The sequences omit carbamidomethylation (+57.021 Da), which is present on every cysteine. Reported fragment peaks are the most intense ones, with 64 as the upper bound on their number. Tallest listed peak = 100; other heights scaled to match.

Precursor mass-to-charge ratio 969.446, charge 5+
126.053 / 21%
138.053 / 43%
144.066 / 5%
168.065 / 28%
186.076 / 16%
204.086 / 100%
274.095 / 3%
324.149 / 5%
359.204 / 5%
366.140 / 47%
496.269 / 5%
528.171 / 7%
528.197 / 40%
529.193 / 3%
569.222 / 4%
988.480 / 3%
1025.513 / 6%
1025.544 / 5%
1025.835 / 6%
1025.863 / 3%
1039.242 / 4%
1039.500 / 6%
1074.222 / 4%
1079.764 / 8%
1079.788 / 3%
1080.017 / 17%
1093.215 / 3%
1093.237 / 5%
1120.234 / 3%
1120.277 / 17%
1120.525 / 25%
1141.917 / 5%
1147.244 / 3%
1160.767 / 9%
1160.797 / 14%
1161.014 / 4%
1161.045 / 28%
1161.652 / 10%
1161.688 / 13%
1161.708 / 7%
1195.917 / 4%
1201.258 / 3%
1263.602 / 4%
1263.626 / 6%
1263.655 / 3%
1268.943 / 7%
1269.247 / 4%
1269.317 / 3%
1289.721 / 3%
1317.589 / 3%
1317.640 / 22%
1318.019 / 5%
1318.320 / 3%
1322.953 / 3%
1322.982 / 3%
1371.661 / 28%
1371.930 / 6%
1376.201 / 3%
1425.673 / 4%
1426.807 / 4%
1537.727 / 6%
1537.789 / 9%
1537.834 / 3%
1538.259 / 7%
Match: WHGGN[+1971.7189]QSVVMYSVHQPLGITAIHPSR
Posterior probability: 0.90
Mods: an N-glycan of composition HexNAc5Hex5Fuc1 on N5; Calculated monoisotopic mass: 4842.1587 Da; Intensity explained: 41%; Backbone bonds with an ion: 5 of 25
Labelled peaks: 144.07 HexNAc fragment; 168.07 HexNAc-2H2O; 186.08 HexNAc-H2O; 204.09 HexNAc; 324.15 b2; 359.20 y3; 366.14 HexHexNAc; 496.27 y4; 528.20 Hex2HexNAc; 1093.22 Y2+++; 1147.24 Y3+++; 1161.69 y11; 1201.26 Y4+++; 1426.81 y13; 1537.79 Y1++

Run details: Biological source: Rattus rattus. The sample: extract: purified megalin with co-purified proteins. The peptides result from digestion with trypsin. Analysis was carried out on TripleTOF 5600.